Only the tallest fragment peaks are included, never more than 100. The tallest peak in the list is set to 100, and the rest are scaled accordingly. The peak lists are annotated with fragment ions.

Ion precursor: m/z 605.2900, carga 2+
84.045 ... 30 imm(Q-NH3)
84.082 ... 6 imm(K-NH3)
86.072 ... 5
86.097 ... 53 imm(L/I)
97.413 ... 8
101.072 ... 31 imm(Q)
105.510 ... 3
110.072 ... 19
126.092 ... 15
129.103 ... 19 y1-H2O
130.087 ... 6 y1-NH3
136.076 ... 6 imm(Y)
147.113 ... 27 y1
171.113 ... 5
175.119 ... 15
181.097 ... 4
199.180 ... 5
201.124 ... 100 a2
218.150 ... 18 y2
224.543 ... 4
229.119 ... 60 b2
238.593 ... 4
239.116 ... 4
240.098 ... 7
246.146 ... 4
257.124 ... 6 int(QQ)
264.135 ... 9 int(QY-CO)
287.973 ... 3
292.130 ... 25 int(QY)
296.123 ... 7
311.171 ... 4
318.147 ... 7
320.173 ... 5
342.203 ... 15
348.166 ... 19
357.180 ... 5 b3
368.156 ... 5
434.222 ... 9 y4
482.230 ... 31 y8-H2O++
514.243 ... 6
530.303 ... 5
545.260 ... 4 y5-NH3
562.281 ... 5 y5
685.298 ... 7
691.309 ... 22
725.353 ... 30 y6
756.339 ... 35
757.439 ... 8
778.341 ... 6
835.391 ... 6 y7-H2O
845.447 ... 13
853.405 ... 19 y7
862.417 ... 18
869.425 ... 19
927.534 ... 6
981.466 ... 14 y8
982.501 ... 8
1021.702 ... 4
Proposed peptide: DLQQYQSQ(+0.98)AK (very strong)
PTMs: deamidation on Q8
Monoisotopic mass: 1208.5673 Da
Precursor error: -1.6 ppm
Bond coverage: 7 of 9
Source protein: Vesicle-trafficking protein SEC22b (SEC22B, O75396)
Residues: 29-38
Order not shown by the fragments: D1-L2, S7-Q8

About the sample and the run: The sample comes from Homo sapiens. Cultured erythroid cells from cord blood progenitors sampled over days of differentiation; protein digestion with strong cation exchange fractionation into 4 fractions; LC-MS/MS on Q Exactive, label-free quantification. Experimental condition: material: cord blood-derived erythroid cells; fraction: SCX fraction 1; method: Q Exactive, label-free. Peptides were generated by digestion with trypsin. For these spectra the fragmentation method was HCD.